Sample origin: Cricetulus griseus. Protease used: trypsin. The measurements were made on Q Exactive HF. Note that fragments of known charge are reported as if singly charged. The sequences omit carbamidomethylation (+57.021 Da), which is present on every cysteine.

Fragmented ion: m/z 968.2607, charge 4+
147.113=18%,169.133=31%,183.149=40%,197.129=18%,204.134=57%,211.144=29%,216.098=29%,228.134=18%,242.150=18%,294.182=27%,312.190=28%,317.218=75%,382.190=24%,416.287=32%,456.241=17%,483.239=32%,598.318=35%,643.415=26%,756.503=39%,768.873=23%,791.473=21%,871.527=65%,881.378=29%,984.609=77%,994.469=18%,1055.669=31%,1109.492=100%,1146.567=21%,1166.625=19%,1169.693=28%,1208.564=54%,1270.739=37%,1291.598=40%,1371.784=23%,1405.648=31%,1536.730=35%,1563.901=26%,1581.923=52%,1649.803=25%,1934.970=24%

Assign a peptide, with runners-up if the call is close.
MIHTPDADLDVTNILQADEPVPLTTNALDLNLVLGK
Confidence: 0.99

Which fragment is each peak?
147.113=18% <y1+>,169.133=31% <internal PV-CO>,183.149=40% <internal PL-CO>,197.129=18% <internal PV>,204.134=57% <y2+>,211.144=29% <internal PL>,216.098=29% <internal TN>,228.134=18% <internal NI>,242.150=18% <internal LQ>,294.182=27% <internal PVP>,312.190=28% <internal PLT>,317.218=75% <y3+>,382.190=24% <b3+>,416.287=32% <y4+>,456.241=17% <?>,483.239=32% <b4+>,598.318=35% <internal PLTTNA>,643.415=26% <y6+>,756.503=39% <y7+>,768.873=23% <b14++>,791.473=21% <y15++>,871.527=65% <y8+>,881.378=29% <b8+>,984.609=77% <y9+>,994.469=18% <b9+>,1055.669=31% <?>,1109.492=100% <b10+>,1146.567=21% <?>,1166.625=19% <?>,1169.693=28% <y11+>,1208.564=54% <b11+>,1270.739=37% <y12+>,1291.598=40% <b12-H2O+>,1371.784=23% <y13+>,1405.648=31% <b13-H2O+>,1536.730=35% <b14+>,1563.901=26% <y15-H2O+>,1581.923=52% <y15+>,1649.803=25% <?>,1934.970=24% <?>

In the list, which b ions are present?
b3, b4, b8, b9, b10, b11 and b14.

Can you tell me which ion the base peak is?
That peak, m/z 1109.492, is b10+: the first 10 residues (MIHTPDADLD), charge 1+.

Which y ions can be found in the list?
y1, y2, y3, y4, y6, y7, y8, y9, y11, y12, y13 and y15.

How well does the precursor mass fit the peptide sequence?
Expected m/z 968.2606; deviation +0.1 ppm.